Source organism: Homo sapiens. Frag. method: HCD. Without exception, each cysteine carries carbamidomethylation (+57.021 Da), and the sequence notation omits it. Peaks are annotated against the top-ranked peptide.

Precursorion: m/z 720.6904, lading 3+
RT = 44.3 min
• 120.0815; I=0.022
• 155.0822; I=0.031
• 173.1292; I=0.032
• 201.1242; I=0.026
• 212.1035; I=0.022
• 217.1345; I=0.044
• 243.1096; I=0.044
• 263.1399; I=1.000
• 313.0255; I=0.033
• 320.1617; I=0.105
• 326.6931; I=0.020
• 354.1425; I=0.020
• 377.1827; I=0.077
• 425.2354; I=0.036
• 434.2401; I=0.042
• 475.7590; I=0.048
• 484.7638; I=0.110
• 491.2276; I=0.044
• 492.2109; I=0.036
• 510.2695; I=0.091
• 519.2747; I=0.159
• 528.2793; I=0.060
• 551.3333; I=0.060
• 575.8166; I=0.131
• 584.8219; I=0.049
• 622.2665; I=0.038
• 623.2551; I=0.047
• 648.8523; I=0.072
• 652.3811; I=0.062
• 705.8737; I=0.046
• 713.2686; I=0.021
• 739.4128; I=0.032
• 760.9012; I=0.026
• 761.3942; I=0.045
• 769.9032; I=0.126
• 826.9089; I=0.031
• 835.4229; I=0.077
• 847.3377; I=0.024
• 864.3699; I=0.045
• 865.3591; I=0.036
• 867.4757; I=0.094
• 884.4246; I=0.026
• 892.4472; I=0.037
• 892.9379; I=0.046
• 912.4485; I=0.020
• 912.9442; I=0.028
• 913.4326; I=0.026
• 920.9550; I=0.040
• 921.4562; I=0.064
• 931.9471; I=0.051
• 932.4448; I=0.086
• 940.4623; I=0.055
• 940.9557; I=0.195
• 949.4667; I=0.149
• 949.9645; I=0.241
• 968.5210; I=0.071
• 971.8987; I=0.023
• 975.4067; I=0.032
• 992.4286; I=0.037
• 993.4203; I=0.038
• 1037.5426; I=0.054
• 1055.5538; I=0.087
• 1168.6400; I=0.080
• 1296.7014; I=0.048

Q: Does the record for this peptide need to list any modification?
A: No reportable modification.

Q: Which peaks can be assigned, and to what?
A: imm(F) 120.0815, internal GP 155.0822, internal SI-CO 173.1292, internal SI 201.1242, internal GGP 212.1035, internal QN 243.1096, y2 263.1399, y3 320.1617, b6++ 326.6931, y4 377.1827, b8-H2O++ 425.2354, b8++ 434.2401, b9-H2O++ 475.7590, b9++ 484.7638, y5 491.2276, b10-H2O++ 519.2747, b10++ 528.2793, b5 551.3333, b11-H2O++ 575.8166, b11++ 584.8219, y6 622.2665, b12++ 648.8523, b6 652.3811, b13++ 705.8737, b7 739.4128, b14-H2O++ 760.9012, b14-NH3++ 761.3942, b14++ 769.9032, b15-NH3++ 826.9089, b15++ 835.4229, y8-NH3 847.3377, y8 864.3699, b8 867.4757, b16++ 892.4472, b17-NH3++ 912.4485, b17-NH3++ iso1 912.9442, b17++ 920.9550, b17++ iso1 921.4562, b18-H2O++ 940.4623, b18-NH3++ 940.9557, b18++ 949.4667, b18++ iso1 949.9645, b9 968.5210, y9-NH3 975.4067, y9 992.4286, b10-H2O 1037.5426, b10 1055.5538, b11 1168.6400, b12 1296.7014

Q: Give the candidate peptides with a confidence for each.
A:
#1 RPPSITSQTSLQNQMNGGPF (confidence 0.99)

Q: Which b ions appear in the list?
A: b5, b6, b7, b8, b9, b10, b11, b12, b13, b14, b15, b16, b17 and b18.